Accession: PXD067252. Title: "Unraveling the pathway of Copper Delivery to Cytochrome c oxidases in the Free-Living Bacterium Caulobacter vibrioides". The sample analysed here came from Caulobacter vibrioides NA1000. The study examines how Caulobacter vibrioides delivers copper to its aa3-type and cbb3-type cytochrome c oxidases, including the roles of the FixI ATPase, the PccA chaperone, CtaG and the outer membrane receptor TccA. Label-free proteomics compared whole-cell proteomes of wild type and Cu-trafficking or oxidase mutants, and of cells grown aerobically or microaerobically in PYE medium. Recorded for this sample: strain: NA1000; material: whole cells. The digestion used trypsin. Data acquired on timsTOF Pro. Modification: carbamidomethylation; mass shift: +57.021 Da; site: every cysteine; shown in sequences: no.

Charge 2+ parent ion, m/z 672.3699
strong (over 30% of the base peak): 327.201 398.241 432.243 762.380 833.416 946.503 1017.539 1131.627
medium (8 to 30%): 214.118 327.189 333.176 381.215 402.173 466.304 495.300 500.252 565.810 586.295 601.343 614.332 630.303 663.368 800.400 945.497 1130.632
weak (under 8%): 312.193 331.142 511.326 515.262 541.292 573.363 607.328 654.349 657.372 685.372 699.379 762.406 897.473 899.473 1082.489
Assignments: y3 333.176, y4 432.243, y7 762.380, y8 833.416, y9 946.503, y10 1017.539, y11 1130.632, y11 2+ 565.810, b2 214.118, b3 327.201, b4 398.241, b5 511.326, b4-NH3 381.215, p-H2O 2+ 663.368, CGI internal 331.142
Best hit: NVLAIACGIVEGK [99%]
Modifications: only the fixed ones | Chemical formula: C58H102N16O18S | Precursor mass error: -2.0 ppm | Share of listed intensity explained: 68% | Protein: Glycerol-3-phosphate dehydrogenase [NAD(P)+] (gpsA, P58141) | Species: Caulobacter vibrioides | Stretches of unproven order: N1-V2, C7-I9, E11-K13